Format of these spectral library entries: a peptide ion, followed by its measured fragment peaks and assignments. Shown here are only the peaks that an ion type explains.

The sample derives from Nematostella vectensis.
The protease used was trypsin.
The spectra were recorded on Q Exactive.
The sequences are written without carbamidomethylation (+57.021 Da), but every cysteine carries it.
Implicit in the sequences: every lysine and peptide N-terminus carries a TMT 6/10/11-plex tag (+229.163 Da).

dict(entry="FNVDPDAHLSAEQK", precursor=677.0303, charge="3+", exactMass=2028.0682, peak_list={110.071: (100, "imm(H)"), 181.108: (5, "int AH-CO"), 209.102: (10, "int AH"), 213.086: (8, "int DP"), 223.154: (4, "int HL-CO"), 230.169: (18, "cleaved tag"), 251.149: (5, "int HL"), 284.123: (2, "int PDA"), 322.186: (3, "int AHL"), 349.242: (1, "a1"), 376.274: (10, "y1"), 377.237: (3, "b1"), 421.181: (4, "int PDAH"), 487.305: (2, "y2-NH3"), 491.279: (5, "b2"), 504.332: (8, "y2"), 534.265: (1, "int PDAHL"), 562.353: (2, "a3"), 590.347: (4, "b3"), 615.363: (1, "y3-H2O"), 633.374: (7, "y3"), 704.412: (7, "y4"), 705.372: (31, "b4"), 773.432: (1, "y5-H2O"), 791.442: (22, "y5"), 904.526: (9, "y6"), 917.452: (13, "b6"), 960.495: (1, "a7"), 988.489: (15, "b7"), 1041.584: (3, "y7"), 1097.553: (4, "a8"), 1112.622: (1, "y8"), 1125.548: (6, "b8"), 1238.631: (1, "b9"), 1307.653: (1, "b10-H2O"), 1324.699: (2, "y10")})
P(correct): 99%

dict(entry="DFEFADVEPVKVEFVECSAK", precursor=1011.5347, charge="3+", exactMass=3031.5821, peak_list={120.081: (6, "imm(F)"), 230.169: (100, "cleaved tag"), 277.118: (4, "int FE"), 345.196: (43, "b1"), 376.274: (37, "y1"), 447.312: (13, "y2"), 464.270: (9, "a2"), 492.264: (15, "b2"), 534.343: (16, "y3"), 554.385: (7, "int PVK"), 593.311: (11, "a3"), 621.306: (45, "b3"), 694.373: (26, "y4"), 740.380: (7, "a4"), 768.374: (24, "b4"), 782.495: (10, "int PVKVE"), 823.415: (26, "y5"), 839.410: (17, "b5"), 922.482: (16, "y6"), 954.437: (82, "b6"), 1005.529: (6, "precursor-H2O 3+"), 1053.505: (22, "b7"), 1069.552: (21, "y7"), 1154.553: (5, "a8"), 1170.110: (5, "b16 2+"), 1182.548: (41, "b8"), 1198.594: (23, "y8"), 1297.663: (21, "y9"), 1378.667: (6, "b10"), 1654.920: (19, "y10"), 1707.931: (5, "a11"), 1735.924: (32, "b11"), 1834.996: (15, "b12"), 1851.039: (59, "y12"), 1964.036: (23, "b13"), 1980.080: (8, "y13"), 2079.151: (22, "y14"), 2083.102: (4, "a14"), 2111.101: (12, "b14"), 2176.154: (6, "y15-H2O"), 2194.172: (7, "y15"), 2210.172: (7, "b15"), 2265.213: (8, "y16"), 2412.282: (6, "y17"), 2688.401: (7, "y19")})
P(correct): 99%